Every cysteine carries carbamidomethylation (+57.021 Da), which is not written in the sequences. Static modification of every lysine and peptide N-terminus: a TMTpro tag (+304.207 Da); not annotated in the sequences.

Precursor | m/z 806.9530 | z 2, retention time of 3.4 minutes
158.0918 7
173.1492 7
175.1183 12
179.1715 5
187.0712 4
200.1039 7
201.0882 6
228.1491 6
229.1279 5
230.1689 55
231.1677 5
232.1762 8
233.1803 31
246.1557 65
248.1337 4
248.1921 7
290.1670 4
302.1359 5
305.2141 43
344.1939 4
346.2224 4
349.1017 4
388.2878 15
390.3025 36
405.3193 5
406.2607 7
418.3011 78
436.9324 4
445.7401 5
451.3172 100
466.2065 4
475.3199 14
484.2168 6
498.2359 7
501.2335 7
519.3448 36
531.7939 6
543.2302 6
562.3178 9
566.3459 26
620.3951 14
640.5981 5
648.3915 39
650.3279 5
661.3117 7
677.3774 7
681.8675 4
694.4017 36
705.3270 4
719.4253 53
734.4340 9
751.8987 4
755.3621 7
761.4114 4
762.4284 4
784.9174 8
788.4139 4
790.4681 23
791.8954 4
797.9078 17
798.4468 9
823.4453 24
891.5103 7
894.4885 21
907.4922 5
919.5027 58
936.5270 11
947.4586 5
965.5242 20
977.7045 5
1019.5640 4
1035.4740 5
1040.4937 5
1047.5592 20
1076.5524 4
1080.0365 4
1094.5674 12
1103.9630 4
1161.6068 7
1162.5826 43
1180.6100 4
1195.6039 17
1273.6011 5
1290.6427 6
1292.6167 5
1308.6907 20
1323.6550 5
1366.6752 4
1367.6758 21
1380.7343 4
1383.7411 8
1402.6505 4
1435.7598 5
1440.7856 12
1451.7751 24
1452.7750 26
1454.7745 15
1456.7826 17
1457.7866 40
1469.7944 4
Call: LTEAAEQN(+0.98)K (very high)
Modifications: deamidation on N8
Elemental formula: C57[13C]14H119N13[15N]4O24
Theoretical neutral mass: 1611.8965 Da
Intensity explained: 51%
Protein: Neurofilament medium polypeptide (NEFM, P07197)
Protein positions: 299-307
Explained peaks: 451.3172: y1, 418.3011: b1, 919.5027: b6, 719.4253: b4, 305.2141: whole tag, 1162.5826: b8, 648.3915: b3, 694.4017: y3, 390.3025: a1, 519.3448: b2, 566.3459: y2, 823.4453: y4, 790.4681: b5, 894.4885: y5, 1047.5592: b7, 965.5242: y6, 1195.6039: y8, 620.3951: a3, 1094.5674: y7, 798.4468: p-NH3++, 891.5103: a6, 677.3774: y3-NH3, 201.0882: int EA, 302.1359: int TEA, 1019.5640: a7, 1076.5524: y7-H2O

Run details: Derived from Homo sapiens. Sample details: run type: fraction series; material: spinal cord tissue; extract: high-pH reversed-phase peptide fraction; fraction: 60. Proteins were cut into peptides with trypsin. The mass spectrometer used was Orbitrap Astral, with HCD as the fragmentation method.